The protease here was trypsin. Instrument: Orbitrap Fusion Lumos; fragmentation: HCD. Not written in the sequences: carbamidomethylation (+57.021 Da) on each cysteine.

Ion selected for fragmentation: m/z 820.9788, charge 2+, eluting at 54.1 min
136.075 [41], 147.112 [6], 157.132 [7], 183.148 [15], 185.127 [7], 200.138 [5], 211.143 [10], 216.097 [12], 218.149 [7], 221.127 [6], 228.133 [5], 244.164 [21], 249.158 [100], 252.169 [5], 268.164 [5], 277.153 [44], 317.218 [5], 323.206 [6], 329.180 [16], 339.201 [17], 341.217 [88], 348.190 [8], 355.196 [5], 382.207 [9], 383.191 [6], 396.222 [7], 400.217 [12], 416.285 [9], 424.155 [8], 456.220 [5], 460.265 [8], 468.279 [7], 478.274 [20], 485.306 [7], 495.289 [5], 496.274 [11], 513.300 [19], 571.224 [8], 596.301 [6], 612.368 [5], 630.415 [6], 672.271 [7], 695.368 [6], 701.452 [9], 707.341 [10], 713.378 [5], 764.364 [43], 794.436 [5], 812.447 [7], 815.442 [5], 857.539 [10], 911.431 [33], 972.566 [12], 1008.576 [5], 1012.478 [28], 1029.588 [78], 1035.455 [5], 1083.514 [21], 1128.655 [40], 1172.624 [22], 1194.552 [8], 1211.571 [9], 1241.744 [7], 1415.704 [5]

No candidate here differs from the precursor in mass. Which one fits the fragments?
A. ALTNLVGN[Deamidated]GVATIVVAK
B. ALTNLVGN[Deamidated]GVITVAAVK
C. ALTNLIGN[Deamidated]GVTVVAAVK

Option A, ALTNLVGN[Deamidated]GVATIVVAK. Ion matches (b and y): 15 for A, 12 for B and 7 for C.

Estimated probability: 99%
Ions assigned:
- y11, 1029.59
- y12, 1128.66
- y10-NH3 2+, 478.27
- b5, 513.30
- internal LTN, 329.18
- y10, 972.57
- b4, 400.22
- b5-NH3, 496.27
- y9, 857.54
- y4, 416.29
- b4-H2O, 382.21
- y7, 701.45
- a5, 485.31
- a2, 157.13
- b2, 185.13
- y13, 1241.74
- y2, 218.15
- y1, 147.11
- y6, 630.42
- b4-NH3, 383.19
- y2-H2O, 200.14
- y3, 317.22
- internal GVA, 228.13
- b5-H2O, 495.29
- b3-H2O, 268.16
- b6, 612.37